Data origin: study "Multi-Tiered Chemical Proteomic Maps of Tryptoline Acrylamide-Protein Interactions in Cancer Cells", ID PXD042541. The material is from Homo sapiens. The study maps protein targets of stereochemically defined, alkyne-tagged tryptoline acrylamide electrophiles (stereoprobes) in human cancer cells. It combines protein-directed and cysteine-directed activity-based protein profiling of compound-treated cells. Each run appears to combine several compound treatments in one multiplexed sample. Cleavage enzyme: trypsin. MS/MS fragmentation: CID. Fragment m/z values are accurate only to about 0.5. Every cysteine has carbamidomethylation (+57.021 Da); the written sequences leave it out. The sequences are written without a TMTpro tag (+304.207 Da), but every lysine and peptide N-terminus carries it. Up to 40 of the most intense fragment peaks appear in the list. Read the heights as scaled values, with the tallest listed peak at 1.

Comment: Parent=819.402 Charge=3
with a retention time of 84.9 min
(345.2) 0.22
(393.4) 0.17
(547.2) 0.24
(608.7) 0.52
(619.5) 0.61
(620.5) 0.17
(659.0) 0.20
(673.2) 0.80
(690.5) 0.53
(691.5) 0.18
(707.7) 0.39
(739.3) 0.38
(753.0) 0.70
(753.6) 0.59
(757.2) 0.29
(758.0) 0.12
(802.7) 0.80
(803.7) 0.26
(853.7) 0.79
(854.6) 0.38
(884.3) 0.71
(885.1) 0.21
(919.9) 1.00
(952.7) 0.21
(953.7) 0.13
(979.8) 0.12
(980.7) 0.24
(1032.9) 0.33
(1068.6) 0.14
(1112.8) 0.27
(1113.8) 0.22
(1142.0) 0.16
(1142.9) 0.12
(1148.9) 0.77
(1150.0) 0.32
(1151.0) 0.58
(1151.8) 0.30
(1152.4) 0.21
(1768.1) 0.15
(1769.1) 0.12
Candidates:
* RLDYFSEECVYAPEAFR | 0.99
Modified residues: only the fixed ones
Chemical formula: C105[13C]7H163N25[15N]2O33S
Explained intensity: 62%
Cleavages seen: 8 of 16
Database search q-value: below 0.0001
Species: Homo sapiens
Measured neutral mass: 2455.184 Da
Order not shown by the fragments: R1-D3, Y4-E7, P13-E14, A15-R17
Assigned peaks:
345.2 → b3^2
393.4 → y3
608.7 → b7^2
619.5 → y5
620.5 → y5 isotope
673.2 → b8^2
690.5 → y6
691.5 → y6 isotope
753.0 → b9^2
802.7 → b10^2
853.7 → y7
854.6 → y7 isotope
884.3 → b11^2
919.9 → b12^2
952.7 → y8
953.7 → y8 isotope
1032.9 → b14^2
1112.8 → y9
1113.8 → y9 isotope
1768.1 → y14
1769.1 → y14 isotope